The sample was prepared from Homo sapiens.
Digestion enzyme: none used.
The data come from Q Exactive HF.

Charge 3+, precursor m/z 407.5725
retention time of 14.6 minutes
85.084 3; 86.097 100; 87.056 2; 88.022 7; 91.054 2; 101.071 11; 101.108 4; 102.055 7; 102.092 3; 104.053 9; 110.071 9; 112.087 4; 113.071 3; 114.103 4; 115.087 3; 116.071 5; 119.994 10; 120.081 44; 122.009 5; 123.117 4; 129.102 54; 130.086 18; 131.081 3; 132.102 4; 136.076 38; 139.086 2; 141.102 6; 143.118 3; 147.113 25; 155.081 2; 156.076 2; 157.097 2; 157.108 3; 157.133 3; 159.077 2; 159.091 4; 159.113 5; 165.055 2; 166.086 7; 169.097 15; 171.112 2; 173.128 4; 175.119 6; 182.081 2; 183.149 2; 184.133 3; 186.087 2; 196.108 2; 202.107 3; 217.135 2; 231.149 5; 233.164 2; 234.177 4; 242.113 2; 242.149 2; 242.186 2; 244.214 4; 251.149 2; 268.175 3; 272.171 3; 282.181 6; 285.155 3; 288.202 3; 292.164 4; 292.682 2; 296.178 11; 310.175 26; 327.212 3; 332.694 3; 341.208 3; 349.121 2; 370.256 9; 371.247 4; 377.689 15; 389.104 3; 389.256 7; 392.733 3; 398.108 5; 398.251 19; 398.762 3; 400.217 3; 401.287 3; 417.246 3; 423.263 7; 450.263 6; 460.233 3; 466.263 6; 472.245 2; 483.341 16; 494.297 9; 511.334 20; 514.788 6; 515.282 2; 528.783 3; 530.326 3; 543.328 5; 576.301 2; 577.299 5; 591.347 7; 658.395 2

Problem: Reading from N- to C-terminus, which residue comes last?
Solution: Lysine, symbol K.

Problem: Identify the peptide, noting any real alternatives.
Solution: {"KLFPGSPAIYK": "99%"}

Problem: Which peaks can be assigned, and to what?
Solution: imm(L/I) at 86.097, y(1)-H2O at 129.102, imm(F) at 120.081, imm(Y) at 136.076, y(2) at 310.175, y(1) at 147.113, y(1)-NH3 at 130.086, internal PA at 169.097, y(5) 2+ at 296.178, y(4) at 494.297, b(3) at 389.256, y(5) at 591.347, y(3) at 423.263, internal PAI at 282.181, internal PA-CO at 141.102, b(5) at 543.328, y(2)-H2O at 292.164, a(1) at 101.108, b(3)-H2O at 371.247, b(5) 2+ at 272.171, internal PGS at 242.113, b(2) at 242.186, internal PG at 155.081

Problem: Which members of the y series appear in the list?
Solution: y1, y2, y3, y4 and y5.

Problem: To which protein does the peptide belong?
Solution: RANBP2-like and GRIP domain-containing protein 1 (RGPD1, P0DJD0), residues 114 to 124 (not unique: other genes encoding it, 6).

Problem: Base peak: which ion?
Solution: The peak at m/z 86.097 is the ion imm(L/I), which here means the immonium ion of leucine or isoleucine.

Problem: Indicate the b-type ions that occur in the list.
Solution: b2, b3 and b5.